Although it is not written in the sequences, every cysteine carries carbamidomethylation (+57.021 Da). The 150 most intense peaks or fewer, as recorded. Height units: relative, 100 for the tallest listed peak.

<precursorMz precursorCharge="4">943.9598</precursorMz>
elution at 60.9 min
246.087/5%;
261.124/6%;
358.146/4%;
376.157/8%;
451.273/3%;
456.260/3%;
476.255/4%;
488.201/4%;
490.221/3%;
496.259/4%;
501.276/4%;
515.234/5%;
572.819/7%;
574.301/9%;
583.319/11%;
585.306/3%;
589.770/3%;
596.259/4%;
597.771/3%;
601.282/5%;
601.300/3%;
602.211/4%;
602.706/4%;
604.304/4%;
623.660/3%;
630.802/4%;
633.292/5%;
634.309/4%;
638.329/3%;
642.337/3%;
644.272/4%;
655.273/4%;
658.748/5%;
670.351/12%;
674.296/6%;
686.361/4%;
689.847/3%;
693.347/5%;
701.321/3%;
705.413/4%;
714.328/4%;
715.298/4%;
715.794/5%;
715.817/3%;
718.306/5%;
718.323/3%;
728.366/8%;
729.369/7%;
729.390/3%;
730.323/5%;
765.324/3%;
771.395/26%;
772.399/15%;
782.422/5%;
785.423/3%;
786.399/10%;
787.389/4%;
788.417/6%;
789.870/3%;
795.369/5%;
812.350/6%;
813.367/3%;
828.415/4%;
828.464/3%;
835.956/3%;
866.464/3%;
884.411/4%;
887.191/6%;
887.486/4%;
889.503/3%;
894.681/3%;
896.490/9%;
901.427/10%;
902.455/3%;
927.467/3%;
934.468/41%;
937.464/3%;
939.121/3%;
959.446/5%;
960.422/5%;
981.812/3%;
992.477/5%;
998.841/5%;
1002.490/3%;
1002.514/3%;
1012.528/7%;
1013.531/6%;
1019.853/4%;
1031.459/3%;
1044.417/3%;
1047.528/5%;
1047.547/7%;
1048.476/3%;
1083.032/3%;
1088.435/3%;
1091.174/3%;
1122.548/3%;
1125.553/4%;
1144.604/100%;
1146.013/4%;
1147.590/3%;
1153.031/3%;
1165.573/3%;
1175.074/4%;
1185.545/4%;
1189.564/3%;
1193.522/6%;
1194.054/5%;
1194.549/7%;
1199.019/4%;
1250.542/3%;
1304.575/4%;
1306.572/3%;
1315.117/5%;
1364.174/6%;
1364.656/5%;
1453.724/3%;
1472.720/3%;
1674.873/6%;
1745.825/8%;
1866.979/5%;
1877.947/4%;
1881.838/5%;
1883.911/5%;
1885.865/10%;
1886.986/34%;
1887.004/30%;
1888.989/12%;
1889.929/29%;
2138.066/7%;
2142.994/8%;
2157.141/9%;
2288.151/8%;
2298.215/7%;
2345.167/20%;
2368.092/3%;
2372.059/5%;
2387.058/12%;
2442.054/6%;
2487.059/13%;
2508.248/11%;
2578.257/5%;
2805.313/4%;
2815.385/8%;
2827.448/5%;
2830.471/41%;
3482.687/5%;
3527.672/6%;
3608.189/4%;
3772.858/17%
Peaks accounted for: 358.146 -> b3-H2O, 376.157 -> b3, 488.201 -> int(KDED), 583.319 -> y5, 670.351 -> y6, 718.306 -> b6, 771.395 -> y7, 772.399 -> y7 13C, 813.367 -> b7-H2O, 934.468 -> y8, 937.464 -> y16 2+, 960.422 -> b8, 1047.547 -> y9, 1144.604 -> y10, 1185.545 -> b21-NH3 2+, 1194.054 -> b21 2+, 1194.549 -> b21 2+ 13C, 1306.572 -> b23-NH3 2+, 1315.117 -> b23 2+, 1745.825 -> y15, 2142.994 -> b19, 2157.141 -> y19, 2288.151 -> y20, 2345.167 -> y21, 2387.058 -> b21, 2508.248 -> y22, 3527.672 -> y31-NH3
Peptide call: VEM(+15.99)LNDLESFAYGMGLLKDEDLEPIYTSGHLEK
Match probability: 0.99
Next best: -
Modified residues: oxidation on M3 | Formula: C167H258N38O57S2 | Calculated mass: 3771.7899 Da | Precursor error: +5.3 ppm | Share of listed intensity explained: 34% | Cleavages seen: 17 of 32 | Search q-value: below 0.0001 | Neutral mass: 3771.810 Da

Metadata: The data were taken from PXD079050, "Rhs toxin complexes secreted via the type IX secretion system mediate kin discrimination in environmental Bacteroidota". Derived from Chryseobacterium nematophagum. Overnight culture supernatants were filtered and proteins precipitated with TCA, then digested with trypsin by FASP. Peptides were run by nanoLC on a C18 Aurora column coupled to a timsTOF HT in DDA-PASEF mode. Recorded for this sample: material: culture supernatant (secreted proteins); time: overnight culture; extract: TCA precipitation. The digest was prepared with trypsin. Mass spectrometer used: timsTOF HT.